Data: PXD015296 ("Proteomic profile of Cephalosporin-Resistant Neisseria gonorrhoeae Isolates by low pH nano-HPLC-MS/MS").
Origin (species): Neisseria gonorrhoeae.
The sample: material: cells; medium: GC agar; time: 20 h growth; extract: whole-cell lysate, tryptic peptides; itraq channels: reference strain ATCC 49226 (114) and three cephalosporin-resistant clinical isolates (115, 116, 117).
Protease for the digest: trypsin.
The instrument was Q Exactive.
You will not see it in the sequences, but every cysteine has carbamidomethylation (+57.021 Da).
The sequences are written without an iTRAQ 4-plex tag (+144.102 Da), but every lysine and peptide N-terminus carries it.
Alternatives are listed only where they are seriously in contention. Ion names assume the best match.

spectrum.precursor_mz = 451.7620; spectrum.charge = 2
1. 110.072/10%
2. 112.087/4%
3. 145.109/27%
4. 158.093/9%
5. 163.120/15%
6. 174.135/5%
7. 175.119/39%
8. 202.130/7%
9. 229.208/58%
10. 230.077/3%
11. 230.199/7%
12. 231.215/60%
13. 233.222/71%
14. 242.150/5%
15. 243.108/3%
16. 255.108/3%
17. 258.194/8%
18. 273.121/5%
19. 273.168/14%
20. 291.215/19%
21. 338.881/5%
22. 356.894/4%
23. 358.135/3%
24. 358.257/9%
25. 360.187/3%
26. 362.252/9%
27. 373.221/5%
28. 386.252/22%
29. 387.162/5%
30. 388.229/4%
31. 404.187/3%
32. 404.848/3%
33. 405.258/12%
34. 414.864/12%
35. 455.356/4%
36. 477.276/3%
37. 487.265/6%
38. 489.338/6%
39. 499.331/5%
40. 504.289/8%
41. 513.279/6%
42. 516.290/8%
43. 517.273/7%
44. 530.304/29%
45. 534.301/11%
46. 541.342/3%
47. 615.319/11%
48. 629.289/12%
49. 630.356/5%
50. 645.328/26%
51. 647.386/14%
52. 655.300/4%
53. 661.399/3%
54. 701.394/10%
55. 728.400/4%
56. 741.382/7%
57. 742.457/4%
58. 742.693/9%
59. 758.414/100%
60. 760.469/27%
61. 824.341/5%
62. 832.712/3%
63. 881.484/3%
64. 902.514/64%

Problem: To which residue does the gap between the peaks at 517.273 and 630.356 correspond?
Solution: The gap equals 113.083 and corresponds to leucine or isoleucine (L/I), which has a residue mass of 113.084.

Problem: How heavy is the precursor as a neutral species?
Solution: Computed: 901.509 Da. Method: (m/z − 1.00728) × 2.

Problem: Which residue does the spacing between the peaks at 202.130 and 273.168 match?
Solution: The difference is 71.038, which corresponds to alanine (A), residue mass 71.037.

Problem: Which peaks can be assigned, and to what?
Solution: 175.119 is y1, 404.187 is y3, 517.273 is y4, 630.356 is y5, 701.394 is y6, 202.130 is b1, 273.168 is b2, 386.252 is b3, 499.331 is b4, 728.400 is b6, 158.093 is y1-NH3, 273.121 is y2-NH3, 387.162 is y3-NH3, 174.135 is a1, 358.257 is a3, 902.514 is p, 112.087 is imm(R-NH3), 145.109 is whole tag

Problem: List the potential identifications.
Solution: GALLNDR
Reliability: very high

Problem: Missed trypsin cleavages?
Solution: Count: 0.

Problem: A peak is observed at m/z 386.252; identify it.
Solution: m/z 386.252 = b3; the first 3 residues (GAL), charge 1+.

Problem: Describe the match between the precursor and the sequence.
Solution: Calculation gives m/z 451.7624, hence an error of -1.0 ppm.

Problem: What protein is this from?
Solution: Inositol-1-monophosphatase (suhB_2, A0AB74E9U4), residues 132 to 138; the same sequence is also encoded elsewhere (other genes: 2).